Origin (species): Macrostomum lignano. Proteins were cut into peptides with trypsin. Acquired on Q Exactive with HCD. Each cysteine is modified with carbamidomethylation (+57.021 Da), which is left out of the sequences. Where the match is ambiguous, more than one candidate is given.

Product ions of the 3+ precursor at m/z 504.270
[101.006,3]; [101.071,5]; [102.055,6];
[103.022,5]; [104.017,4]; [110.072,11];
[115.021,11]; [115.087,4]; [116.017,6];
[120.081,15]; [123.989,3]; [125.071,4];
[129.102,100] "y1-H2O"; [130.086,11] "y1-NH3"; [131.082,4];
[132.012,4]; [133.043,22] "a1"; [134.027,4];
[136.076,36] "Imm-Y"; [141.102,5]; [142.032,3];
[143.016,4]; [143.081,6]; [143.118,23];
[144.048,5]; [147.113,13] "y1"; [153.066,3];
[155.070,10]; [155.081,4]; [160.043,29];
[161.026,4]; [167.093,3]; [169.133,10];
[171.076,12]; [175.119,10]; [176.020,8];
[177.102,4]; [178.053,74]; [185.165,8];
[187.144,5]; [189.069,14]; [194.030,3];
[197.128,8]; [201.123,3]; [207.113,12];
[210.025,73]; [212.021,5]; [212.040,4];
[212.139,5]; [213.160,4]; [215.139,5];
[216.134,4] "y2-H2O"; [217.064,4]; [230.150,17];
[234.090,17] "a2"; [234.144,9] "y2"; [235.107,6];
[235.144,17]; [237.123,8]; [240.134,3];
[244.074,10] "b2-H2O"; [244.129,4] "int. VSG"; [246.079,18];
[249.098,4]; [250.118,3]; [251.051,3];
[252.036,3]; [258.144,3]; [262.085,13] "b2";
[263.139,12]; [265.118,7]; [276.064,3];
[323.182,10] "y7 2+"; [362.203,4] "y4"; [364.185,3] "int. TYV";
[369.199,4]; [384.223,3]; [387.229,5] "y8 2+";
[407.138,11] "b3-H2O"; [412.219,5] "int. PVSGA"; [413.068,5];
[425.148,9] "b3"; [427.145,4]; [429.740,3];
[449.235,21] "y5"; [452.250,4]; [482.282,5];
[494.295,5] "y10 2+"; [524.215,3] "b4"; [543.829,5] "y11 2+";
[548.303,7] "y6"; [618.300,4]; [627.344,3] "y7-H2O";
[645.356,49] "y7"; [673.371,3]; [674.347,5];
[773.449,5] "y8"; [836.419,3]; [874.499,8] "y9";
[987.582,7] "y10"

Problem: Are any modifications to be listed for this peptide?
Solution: None.

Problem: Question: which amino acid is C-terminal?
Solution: Lysine, written K.

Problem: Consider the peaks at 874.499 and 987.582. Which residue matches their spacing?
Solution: The residue mass of leucine or isoleucine (L/I) is 113.084, which matches the gap of 113.083.

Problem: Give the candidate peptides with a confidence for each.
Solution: {"CTYVLTKPVSGASK": 0.99}

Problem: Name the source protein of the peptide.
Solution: VWFD domain-containing protein (BOX15_Mlig026472g1, A0A267H9D8), residues 105 to 118; it is shared, with other genes numbering 2.

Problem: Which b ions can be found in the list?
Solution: b2, b3 and b4.